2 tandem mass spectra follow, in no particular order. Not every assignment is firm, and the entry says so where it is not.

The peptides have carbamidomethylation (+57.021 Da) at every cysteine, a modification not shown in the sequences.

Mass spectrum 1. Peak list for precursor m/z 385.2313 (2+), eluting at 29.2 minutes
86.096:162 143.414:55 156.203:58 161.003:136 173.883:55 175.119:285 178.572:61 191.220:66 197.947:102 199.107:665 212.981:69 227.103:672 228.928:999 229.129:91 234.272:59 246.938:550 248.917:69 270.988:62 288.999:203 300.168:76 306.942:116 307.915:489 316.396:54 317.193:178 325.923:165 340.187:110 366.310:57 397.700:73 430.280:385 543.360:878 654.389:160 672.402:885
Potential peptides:
* PEILAAR (99%)
Matched peaks:
- 175.119: y1
- 317.193: y3
- 430.280: y4
- 543.360: y5
- 672.402: y6
- 227.103: b2
- 340.187: b3
- 229.129: y2-NH3
- 300.168: y3-NH3
- 654.389: y6-H2O
- 199.107: a2
- 86.096: immonium L/I

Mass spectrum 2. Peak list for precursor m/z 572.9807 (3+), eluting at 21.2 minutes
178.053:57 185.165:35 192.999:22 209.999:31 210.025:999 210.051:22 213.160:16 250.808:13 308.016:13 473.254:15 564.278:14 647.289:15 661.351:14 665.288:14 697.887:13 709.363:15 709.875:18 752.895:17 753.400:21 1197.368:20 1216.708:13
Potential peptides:
* VLSPADKTNVKAAW[Dioxidation]GK (35%)
* something else (65%)
Matched peaks:
- 564.278: y5
- 709.363: y13^2
- 473.254: y13^3
- 752.895: y14^2
- 213.160: b2
- 185.165: a2
- 753.400: y14^2 isotope

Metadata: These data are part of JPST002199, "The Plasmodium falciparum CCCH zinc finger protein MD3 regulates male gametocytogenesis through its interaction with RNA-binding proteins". BioID proximity labelling in gametocytes, streptavidin enrichment of biotinylated proteins, then LC-MS/MS proteomics. Digested with trypsin. Fragmentation was done with HCD.